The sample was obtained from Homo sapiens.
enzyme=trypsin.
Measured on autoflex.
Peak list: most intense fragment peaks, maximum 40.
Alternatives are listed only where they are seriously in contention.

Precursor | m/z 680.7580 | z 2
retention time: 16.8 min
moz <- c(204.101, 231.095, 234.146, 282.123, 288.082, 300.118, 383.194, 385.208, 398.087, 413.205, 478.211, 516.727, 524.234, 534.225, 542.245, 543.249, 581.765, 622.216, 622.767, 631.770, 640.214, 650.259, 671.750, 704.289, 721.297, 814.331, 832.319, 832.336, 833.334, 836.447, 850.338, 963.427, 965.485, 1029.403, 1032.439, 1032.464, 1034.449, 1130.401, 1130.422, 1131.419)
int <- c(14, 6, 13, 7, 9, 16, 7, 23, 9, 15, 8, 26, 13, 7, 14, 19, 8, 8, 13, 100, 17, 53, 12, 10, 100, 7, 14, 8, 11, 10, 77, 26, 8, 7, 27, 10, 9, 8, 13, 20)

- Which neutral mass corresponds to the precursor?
  1359.501 Da, found by subtracting 1.00728 from the m/z and multiplying the difference by 2.

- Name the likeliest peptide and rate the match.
  TES[+79.9663]LEAGDDESK
Reliability: 99%

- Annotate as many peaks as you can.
  231.095 -> b2 | 234.146 -> y2 | 288.082 -> int(GDD) | 300.118 -> b3-H3PO4 | 413.205 -> b4-H3PO4 | 478.211 -> y4 | 516.727 -> y10-H3PO4 2+ | 542.245 -> b5-H3PO4 | 622.216 -> b5-H2O | 631.770 -> p-H3PO4 2+ | 640.214 -> b5 | 650.259 -> y6 | 671.750 -> p-H2O 2+ | 721.297 -> y7 | 832.336 -> y8-H2O | 850.338 -> y8 | 963.427 -> y9 | 1029.403 -> b10-H3PO4 | 1032.439 -> y10-H3PO4 | 1130.422 -> y10

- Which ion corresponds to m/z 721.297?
  m/z 721.297 represents y7, namely the last 7 residues (AGDDESK), charge 1+.

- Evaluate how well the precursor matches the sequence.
  The mass error is -4.7 ppm, as the calculated m/z is 680.7612.

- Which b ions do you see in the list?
  b2 and b5.

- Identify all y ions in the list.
  y2, y4, y6, y7, y8, y9 and y10.